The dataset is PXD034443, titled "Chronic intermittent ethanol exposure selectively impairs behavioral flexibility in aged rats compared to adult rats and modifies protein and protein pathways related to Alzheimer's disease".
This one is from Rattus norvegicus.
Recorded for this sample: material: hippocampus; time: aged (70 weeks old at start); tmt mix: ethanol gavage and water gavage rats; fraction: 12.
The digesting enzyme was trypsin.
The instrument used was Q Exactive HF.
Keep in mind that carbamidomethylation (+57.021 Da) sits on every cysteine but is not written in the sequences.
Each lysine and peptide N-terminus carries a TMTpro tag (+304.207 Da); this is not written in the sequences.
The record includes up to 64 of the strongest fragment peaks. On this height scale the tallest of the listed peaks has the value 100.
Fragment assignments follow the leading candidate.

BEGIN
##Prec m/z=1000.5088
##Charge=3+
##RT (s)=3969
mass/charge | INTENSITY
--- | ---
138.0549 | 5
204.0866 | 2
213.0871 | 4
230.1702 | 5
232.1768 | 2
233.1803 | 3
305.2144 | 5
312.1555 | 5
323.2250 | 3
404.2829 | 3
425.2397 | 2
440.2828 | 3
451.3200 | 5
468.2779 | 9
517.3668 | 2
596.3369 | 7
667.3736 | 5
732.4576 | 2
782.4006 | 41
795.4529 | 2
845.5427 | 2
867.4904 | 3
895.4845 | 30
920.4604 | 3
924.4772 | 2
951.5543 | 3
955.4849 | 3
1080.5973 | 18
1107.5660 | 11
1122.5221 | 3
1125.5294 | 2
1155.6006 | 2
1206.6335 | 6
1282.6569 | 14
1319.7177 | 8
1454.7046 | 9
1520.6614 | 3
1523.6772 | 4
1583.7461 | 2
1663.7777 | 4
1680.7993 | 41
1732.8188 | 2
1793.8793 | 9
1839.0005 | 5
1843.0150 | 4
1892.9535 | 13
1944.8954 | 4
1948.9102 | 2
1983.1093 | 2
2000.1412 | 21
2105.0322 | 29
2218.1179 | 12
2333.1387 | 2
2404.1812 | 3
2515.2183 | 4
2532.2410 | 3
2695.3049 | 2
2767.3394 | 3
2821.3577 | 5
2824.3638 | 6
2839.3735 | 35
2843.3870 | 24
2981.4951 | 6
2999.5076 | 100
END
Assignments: int. PD at 213.0871; tag ion at 305.2144; int. PDV at 312.1555; int. IPDV at 425.2397; a1 at 440.2828; y1 at 451.3200; b1 at 468.2779; b2 at 596.3369; b3 at 667.3736; b4 at 782.4006; y4 at 795.4529; a5 at 867.4904; b5 at 895.4845; y5 at 951.5543; y6 at 1080.5973; b7 at 1107.5660; b8 at 1206.6335; y8 at 1282.6569; b9 at 1319.7177; y10 at 1454.7046; y11 at 1583.7461; y12-NH3 at 1663.7777; y12 at 1680.7993; y13 at 1793.8793; y14 at 1892.9535; y16 at 2105.0322; y17 at 2218.1179; y18 at 2333.1387; y19 at 2404.1812; y20-NH3 at 2515.2183; y20 at 2532.2410; p at 2999.5076
Hits:
  YQADIPDVLPEGDSDEREQSK: 99%
Theoretical neutral mass: 2998.5017 Da | Intensity explained: 70% | Backbone bonds with an ion: 15 of 20 | From protein: Metastasis associated 1 family, member 3 (Mta3, A0A0G2JTK6) | Protein positions: 156-176 | Organism: Rattus norvegicus | Measured neutral mass: 2998.505 Da